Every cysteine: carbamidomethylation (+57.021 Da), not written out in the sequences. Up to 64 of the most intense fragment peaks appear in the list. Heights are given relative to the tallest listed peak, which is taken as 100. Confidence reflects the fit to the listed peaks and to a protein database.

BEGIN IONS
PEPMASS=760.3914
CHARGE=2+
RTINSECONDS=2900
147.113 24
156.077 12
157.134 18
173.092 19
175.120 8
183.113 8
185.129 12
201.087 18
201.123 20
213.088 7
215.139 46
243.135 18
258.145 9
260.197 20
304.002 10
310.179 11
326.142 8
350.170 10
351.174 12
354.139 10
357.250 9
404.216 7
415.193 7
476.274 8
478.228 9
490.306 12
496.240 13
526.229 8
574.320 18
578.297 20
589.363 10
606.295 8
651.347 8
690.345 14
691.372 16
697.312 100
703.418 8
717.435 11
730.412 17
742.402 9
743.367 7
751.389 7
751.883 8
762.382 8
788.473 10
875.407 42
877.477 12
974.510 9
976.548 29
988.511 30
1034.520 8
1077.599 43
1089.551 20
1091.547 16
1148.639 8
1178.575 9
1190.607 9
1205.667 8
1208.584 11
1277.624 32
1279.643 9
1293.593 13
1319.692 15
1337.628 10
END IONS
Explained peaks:
* 147.113 = y1 +K
* 260.197 = y2 +I
* 490.306 = y4 +MV
* 717.435 = y6 +QV
* 788.473 = y7 +A
* 976.548 = y9 +TS
* 1077.599 = y10 +T
* 1148.639 = y11 +A
* 1205.667 = y12 +G
* 1319.692 = y14 +GG
* 201.087 = b2 +AE
* 651.347 = y14-H2O(2+)
* 354.139 = b5-H2O
* 526.229 = b7-H2O
* 173.092 = a2
* 751.389 = precursor-H2O(2+)
* 751.883 = precursor-NH3(2+)
Suggested sequence: AEGGGATTSAQVMVIK
Estimated confidence: confident
Modified residues: none
Formula: C63H110N18O23S
Calculated monoisotopic mass: 1518.7712 Da
Error: -1.9 ppm
Bond coverage: 10 of 15
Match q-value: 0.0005
Taxon: Bos taurus
Neutral mass: 1518.768 Da
Stretches of unproven order: A1-E2, T8-S9, Q11-V12, M13-V14

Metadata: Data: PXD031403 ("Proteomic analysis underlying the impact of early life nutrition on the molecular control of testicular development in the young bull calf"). Sample from Bos taurus. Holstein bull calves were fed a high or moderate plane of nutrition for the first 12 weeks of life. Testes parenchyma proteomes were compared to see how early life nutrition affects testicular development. Sample conditions: material: testes parenchyma. For digestion, trypsin was used. Instrument and fragmentation method: Q Exactive, HCD.